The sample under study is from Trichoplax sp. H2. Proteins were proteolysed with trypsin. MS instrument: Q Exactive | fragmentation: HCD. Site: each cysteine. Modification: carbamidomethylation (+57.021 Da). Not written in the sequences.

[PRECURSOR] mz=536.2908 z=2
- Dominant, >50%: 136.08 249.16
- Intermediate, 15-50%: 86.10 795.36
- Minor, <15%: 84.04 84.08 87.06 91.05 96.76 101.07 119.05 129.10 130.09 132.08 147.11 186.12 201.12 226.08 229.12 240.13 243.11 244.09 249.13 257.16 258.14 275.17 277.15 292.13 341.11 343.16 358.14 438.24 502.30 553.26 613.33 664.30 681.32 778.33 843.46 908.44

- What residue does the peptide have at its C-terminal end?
  Lysine (K)

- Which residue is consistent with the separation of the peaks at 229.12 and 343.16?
  It works out to 114.04, which fits asparagine (N) (residue mass 114.04).

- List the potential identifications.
  VENVQNQIK
ID confidence: 0.90
Alternatives: VENVQNIQK (prob. 0.05)

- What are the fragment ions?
  y1 at 147.11 | y4 at 502.30 | y7 at 843.46 | b2 at 229.12 | b3 at 343.16 | y1-H2O at 129.10 | y1-NH3 at 130.09 | y5-NH3 at 613.33 | b5-NH3 at 553.26 | b7-NH3 at 795.36 | b8-NH3 at 908.44 | a2 at 201.12 | immonium E-H2O at 84.04 | immonium K-NH3 at 84.08 | immonium L/I at 86.10 | immonium N at 87.06 | immonium Q at 101.07

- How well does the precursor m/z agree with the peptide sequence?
  The m/z calculates to 536.2933, so the error is -4.6 ppm.

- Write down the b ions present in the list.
  b2 and b3.